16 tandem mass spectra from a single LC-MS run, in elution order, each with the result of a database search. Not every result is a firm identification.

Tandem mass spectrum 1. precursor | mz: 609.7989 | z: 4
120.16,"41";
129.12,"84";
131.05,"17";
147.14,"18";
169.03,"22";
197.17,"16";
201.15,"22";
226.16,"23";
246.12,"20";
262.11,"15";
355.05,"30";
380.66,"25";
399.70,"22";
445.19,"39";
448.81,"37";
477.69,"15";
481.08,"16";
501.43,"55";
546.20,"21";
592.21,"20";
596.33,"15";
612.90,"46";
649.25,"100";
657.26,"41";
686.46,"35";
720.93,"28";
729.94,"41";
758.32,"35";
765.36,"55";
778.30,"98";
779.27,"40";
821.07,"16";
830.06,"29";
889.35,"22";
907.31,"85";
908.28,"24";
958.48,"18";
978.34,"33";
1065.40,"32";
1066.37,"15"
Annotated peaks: no assignments
Candidate sequences: no confident match

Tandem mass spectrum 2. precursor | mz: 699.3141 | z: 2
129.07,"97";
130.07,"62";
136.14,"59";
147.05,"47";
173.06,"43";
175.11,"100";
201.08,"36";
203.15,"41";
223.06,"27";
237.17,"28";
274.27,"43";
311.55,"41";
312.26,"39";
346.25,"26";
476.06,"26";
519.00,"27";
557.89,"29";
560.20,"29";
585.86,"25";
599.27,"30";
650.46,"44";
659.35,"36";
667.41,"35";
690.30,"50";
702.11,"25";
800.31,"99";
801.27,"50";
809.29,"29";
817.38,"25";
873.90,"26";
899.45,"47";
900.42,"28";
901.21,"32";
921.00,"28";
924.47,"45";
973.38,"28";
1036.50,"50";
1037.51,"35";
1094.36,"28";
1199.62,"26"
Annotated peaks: no assignments
Candidate sequences: no reliable match

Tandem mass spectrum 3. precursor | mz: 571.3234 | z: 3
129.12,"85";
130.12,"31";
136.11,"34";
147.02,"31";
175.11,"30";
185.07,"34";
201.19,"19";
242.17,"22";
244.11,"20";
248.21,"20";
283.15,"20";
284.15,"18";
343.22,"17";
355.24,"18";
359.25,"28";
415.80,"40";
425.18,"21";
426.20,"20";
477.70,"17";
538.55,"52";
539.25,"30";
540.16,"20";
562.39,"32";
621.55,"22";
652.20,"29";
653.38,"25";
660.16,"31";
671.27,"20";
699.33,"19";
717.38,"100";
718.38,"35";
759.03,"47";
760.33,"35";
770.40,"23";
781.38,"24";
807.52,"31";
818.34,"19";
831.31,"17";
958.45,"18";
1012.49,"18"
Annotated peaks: no assignments
Candidate sequences: no reliable match

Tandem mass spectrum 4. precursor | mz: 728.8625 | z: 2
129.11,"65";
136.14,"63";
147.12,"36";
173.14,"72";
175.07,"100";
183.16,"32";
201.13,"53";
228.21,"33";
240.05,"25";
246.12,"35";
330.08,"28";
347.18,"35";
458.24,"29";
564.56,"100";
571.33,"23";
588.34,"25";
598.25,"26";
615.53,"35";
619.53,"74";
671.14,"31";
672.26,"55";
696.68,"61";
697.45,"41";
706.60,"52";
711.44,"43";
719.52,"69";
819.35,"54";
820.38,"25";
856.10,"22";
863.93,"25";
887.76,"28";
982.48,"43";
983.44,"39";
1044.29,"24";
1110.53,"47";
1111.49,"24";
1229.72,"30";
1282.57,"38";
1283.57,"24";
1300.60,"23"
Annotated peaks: 175.07 [y1+]; 246.12 [y2+]; 347.18 [y3+]; 564.56 [y9++]; 201.13 [b2+]; 330.08 [b3+]; 458.24 [b4+]; 1110.53 [b9+]; 1282.57 [b11+]; 228.21 [y2-H2O+]; 183.16 [b2-H2O+]; 173.14 [a2+]; 719.52 [p-H2O++]; 136.14 [Imm-Y]; 1111.49 [b9+ isotope]; 1283.57 [b11+ isotope]
Candidate sequences:
* SLEQYFGRETAR: high, 95%

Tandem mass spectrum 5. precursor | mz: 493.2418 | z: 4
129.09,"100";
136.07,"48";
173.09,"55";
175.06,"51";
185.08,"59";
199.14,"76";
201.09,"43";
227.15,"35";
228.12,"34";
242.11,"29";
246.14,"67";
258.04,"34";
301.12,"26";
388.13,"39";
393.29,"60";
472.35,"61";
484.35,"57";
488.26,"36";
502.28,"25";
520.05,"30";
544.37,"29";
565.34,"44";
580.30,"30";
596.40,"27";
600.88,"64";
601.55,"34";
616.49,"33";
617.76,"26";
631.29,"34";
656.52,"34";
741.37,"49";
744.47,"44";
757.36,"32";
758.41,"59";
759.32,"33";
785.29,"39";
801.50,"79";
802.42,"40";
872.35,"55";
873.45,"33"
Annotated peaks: no assignments
Candidate sequences: no reliable match

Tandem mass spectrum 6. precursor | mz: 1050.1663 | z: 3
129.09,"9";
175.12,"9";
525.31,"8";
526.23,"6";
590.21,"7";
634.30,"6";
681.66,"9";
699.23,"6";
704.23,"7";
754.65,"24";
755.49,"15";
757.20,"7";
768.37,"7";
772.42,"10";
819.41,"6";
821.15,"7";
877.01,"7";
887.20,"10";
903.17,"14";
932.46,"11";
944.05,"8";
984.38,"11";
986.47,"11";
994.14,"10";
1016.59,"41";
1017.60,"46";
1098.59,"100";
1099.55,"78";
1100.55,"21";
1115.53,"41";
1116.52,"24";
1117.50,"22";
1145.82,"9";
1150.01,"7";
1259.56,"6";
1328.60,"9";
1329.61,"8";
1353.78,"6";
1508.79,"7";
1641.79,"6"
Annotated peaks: no assignments
Candidate sequences: unidentified

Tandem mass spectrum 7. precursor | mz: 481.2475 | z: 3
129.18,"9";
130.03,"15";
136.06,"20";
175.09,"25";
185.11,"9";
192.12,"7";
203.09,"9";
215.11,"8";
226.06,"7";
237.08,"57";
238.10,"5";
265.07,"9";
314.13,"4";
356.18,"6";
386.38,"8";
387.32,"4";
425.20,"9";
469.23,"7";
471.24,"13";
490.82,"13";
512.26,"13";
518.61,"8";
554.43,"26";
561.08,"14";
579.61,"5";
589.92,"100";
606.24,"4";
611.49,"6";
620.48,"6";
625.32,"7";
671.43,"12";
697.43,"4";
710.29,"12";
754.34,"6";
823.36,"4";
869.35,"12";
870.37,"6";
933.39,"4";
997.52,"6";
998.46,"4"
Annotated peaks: 175.09 [y1+]; 425.20 [y3+]; 512.26 [y4+]; 625.32 [y5+]; 754.34 [y6+]; 869.35 [y7+]; 997.52 [y8+]; 620.48 [y10++]; 203.09 [b2+]; 185.11 [b2-H2O+]; 314.13 [b3-H2O+]; 870.37 [y7+ isotope]; 998.46 [y8+ isotope]
Candidate sequences:
* TTELQDELSHLR: very high, 99%

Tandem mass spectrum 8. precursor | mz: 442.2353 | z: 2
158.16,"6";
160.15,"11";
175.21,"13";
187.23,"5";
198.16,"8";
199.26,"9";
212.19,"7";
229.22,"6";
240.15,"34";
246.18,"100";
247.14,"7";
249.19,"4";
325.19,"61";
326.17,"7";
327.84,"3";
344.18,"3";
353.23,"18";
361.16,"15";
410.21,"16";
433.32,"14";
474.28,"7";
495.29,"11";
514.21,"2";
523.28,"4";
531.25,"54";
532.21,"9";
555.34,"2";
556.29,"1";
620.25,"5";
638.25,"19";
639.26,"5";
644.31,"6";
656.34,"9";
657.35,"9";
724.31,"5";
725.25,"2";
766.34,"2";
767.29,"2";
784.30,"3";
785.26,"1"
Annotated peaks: 175.21 [y1+]; 474.28 [y4+]; 531.25 [y5+]; 644.31 [y6+]; 240.15 [b2+]; 353.23 [b3+]; 410.21 [b4+]; 158.16 [y1-NH3+]; 212.19 [a2+]; 325.19 [a3+]; 433.32 [p-H2O++]; 532.21 [y5+ isotope]
Candidate sequences:
* [Gln->pyro-Glu]-QQIGDAIR: moderate, 65%

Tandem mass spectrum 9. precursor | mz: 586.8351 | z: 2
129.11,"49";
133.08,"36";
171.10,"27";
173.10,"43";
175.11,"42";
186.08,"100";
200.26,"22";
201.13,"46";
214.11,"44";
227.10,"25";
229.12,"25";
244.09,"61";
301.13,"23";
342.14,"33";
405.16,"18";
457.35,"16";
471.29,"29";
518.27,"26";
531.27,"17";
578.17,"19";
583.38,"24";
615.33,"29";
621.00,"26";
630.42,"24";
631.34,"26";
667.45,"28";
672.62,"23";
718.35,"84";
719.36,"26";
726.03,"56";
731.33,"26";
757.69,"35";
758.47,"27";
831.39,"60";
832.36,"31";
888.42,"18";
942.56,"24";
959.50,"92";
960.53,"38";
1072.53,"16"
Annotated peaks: 175.11 [y1+]; 405.16 [y3+]; 518.27 [y4+]; 631.34 [y5+]; 718.35 [y6+]; 831.39 [y7+]; 959.50 [y8+]; 214.11 [b2+]; 342.14 [b3+]; 942.56 [y8-NH3+]; 471.29 [y8-H2O++]; 186.08 [a2+]; 719.36 [y6+ isotope]; 832.36 [y7+ isotope]; 960.53 [y8+ isotope]
Candidate sequences:
* NVQLSLLTER: very high, 99%

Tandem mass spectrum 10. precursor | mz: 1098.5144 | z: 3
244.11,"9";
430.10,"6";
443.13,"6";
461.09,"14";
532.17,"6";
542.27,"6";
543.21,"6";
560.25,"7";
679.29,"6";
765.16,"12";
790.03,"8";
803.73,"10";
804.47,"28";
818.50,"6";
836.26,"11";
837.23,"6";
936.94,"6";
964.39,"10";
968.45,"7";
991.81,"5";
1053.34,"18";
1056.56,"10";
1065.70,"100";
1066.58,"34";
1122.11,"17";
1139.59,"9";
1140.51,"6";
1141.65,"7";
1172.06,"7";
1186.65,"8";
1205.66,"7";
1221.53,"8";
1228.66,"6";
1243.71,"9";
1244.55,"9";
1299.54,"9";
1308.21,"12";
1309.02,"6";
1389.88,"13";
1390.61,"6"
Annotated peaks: no assignments
Candidate sequences: none found

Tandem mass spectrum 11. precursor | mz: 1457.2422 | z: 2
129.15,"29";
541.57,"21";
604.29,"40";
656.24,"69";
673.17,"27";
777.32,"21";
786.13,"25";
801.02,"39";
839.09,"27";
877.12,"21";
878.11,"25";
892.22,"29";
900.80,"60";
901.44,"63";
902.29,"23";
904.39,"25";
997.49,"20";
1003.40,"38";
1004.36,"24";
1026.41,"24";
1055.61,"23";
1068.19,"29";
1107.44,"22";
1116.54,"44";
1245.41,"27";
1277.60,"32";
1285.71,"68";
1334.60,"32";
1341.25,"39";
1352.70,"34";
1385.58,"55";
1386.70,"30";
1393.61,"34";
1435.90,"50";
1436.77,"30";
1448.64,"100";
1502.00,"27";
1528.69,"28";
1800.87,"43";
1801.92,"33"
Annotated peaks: 604.29 [y5+]; 1528.69 [y14+]; 656.24 [b6+]; 1003.40 [b9+]; 1116.54 [b10+]; 1385.58 [b13+]; 904.39 [b17++]; 839.09 [b16-H2O++]; 129.15 [a1+ or y1-H2O+]; 1448.64 [p-H2O++]; 1004.36 [b9+ isotope]; 1386.70 [b13+ isotope]
Candidate sequences:
* RLAAEDVTFIGPDTHAIQAMGDKIESK: high, 90%

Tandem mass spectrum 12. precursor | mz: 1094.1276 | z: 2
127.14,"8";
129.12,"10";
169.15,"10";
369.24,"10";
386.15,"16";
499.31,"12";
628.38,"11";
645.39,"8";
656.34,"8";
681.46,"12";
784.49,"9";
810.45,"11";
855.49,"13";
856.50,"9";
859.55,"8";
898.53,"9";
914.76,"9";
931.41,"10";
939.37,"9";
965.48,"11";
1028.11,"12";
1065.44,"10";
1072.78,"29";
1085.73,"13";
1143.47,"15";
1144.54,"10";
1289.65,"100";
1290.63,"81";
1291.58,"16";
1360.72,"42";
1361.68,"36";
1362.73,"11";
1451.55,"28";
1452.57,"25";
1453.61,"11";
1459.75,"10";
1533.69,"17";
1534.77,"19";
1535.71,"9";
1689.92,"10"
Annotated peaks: no assignments
Candidate sequences: none found

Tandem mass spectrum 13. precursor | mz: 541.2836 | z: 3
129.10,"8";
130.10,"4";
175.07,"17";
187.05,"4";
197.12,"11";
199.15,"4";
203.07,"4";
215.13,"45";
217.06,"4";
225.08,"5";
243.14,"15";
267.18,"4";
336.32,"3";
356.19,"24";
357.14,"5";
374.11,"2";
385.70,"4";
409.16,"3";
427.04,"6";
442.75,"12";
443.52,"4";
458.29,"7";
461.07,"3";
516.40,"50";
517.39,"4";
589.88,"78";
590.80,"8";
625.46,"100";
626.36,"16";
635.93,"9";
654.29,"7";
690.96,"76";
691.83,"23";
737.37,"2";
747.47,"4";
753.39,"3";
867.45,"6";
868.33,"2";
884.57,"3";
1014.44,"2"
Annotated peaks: no assignments
Candidate sequences: unknown

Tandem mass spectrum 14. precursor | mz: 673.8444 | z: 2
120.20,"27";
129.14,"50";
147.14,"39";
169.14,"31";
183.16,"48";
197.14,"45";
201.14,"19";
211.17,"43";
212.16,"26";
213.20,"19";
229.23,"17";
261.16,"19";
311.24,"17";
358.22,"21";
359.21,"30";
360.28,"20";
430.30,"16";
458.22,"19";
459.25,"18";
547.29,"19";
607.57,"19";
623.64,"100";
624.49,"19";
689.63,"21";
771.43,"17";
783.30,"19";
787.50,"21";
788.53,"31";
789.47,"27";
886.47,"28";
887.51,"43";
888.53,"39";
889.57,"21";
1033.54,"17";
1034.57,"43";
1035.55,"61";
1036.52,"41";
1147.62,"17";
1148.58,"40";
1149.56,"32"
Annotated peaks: no assignments
Candidate sequences: no peptide assigned

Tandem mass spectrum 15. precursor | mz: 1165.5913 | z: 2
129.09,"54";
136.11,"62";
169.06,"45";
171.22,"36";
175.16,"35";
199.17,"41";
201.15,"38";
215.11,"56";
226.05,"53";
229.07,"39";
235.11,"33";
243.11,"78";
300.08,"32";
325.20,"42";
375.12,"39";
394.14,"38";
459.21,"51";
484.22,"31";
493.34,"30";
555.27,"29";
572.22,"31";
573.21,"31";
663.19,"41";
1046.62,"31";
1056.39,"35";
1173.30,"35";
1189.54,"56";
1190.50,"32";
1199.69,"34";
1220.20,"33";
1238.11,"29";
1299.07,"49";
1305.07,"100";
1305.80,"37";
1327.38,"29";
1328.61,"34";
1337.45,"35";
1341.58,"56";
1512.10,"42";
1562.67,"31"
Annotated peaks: no assignments
Candidate sequences: unassigned

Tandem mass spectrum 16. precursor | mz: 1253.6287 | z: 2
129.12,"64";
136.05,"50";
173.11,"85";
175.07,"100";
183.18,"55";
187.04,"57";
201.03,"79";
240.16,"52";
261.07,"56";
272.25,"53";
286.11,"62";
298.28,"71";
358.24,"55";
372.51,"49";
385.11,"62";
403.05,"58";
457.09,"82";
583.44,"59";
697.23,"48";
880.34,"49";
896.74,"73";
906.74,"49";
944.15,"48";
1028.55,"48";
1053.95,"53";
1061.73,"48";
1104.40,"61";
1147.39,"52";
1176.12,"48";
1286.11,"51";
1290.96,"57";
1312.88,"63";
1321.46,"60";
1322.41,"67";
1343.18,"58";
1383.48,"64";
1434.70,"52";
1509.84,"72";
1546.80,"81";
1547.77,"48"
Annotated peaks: no assignments
Candidate sequences: unassigned

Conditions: Peptides were generated by digestion with trypsin. MS2 spectra: HCD, acquired on Orbitrap Fusion. Expect fragment mass errors of up to 0.5 m/z.